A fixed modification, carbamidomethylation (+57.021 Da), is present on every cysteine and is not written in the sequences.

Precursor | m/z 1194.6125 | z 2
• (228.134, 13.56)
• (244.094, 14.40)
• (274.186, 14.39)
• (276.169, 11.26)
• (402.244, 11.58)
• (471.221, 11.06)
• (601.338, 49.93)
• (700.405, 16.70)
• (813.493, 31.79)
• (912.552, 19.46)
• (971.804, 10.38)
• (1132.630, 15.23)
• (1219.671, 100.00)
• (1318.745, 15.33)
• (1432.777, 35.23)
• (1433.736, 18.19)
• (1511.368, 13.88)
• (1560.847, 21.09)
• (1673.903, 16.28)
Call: NLNEEDLQNVSGYVLVQAQVR, probability 99%
Theoretical neutral mass: 2387.2081 Da
Explained intensity: 88%
Backbone bonds with an ion: 14 of 20
Neutral mass: 2387.210 Da
Residues whose order the peaks leave open: N1-L2, N3-E4, E5-D6, G12-Y13, Q17-A18, V20-R21
Fragment ions: 1219.67 y11 | 601.34 y5 | 1432.78 y13 | 813.49 y7 | 1560.85 y14 | 912.55 y8 | 700.41 y6 | 1673.90 y15 | 1318.75 y12 | 1132.63 y10 | 244.09 NE internal | 274.19 y2 | 228.13 b2 | 402.24 y3 | 471.22 b4

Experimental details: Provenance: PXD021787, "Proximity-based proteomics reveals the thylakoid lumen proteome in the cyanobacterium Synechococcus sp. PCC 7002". The study covers Synechococcus sp. and Picosynechococcus sp. PCC 7002. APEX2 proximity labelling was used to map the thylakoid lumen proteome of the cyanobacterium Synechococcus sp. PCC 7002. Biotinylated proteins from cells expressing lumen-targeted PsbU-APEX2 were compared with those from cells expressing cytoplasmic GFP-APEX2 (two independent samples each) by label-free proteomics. The sample: strain: PCC 7002; material: cells; medium: A+ medium, 37 °C, continuous light; treatment: biotin-phenol 2.5 mM 30 min then H2O2 10 mM 1 min (APEX2 labelling); extract: streptavidin enrichment of biotinylated proteins, on-bead trypsin digest. Protease: trypsin. What were the spectra measured on? Q Exactive HF-X. Processing: isotope clusters collapsed and converted to charge 1; other peaks left as measured.